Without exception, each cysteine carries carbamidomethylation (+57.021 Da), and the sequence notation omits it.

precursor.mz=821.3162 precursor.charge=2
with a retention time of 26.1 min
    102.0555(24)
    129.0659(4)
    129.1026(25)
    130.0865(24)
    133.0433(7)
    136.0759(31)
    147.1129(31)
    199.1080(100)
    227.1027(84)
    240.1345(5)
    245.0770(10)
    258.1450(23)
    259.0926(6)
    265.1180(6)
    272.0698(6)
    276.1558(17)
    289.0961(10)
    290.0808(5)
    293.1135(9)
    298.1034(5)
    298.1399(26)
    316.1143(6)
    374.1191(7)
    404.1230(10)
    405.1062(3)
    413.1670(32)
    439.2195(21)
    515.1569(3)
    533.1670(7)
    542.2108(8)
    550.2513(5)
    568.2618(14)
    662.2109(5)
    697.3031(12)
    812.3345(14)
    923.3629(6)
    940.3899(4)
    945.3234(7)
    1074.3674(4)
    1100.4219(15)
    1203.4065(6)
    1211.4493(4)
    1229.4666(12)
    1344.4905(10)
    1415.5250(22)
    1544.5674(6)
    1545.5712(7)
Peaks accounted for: a2 at 199.1080; b2 at 227.1027; b4 at 413.1670; y1 at 147.1129; imm Y at 136.0759; b3 at 298.1399; y1-18 at 129.1026; y1-17 at 130.0865; imm E at 102.0555; y2-18 at 258.1450; y11 at 1415.5250; y3 at 439.2195; y2 at 276.1558; y8 at 1100.4219; y4 at 568.2618; y6 at 812.3345; y5 at 697.3031; y9 at 1229.4666; int. DE at 245.0770; int. CQD at 404.1230; int. CQ at 289.0961; y10 at 1344.4905; int. EY at 293.1135; b5 at 542.2108; b8 at 945.3234; int. DEE at 374.1191; y12 13C at 1545.5712; imm C(cam) at 133.0433; int. DECQ at 533.1670; b10 at 1203.4065; int. EAD at 316.1143; y12 at 1544.5674; int. EE at 259.0926; int. EY-28 at 265.1180; int. EC-18 at 272.0698; y7-17 at 923.3629; int. EAD-18 at 298.1034; int. EC at 290.0808; y4-18 at 550.2513; y7 at 940.3899; y9-18 at 1211.4493; b9 at 1074.3674; int. DEC at 405.1062
Sequences that fit:
* PEADECQDEEYEK | high
PTMs: only the fixed ones; Calculated mass: 1640.6148 Da; Precursor error: +1.8 ppm; Share of listed intensity explained: 98%; Taxon: Equus caballus; Residues the ladder does not order: none

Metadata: The sample was prepared from Equus caballus. Sample details: material: synovial fluid; extract: ProteoMiner depleted. Digestion protease: trypsin. Acquisition was done on Q Exactive.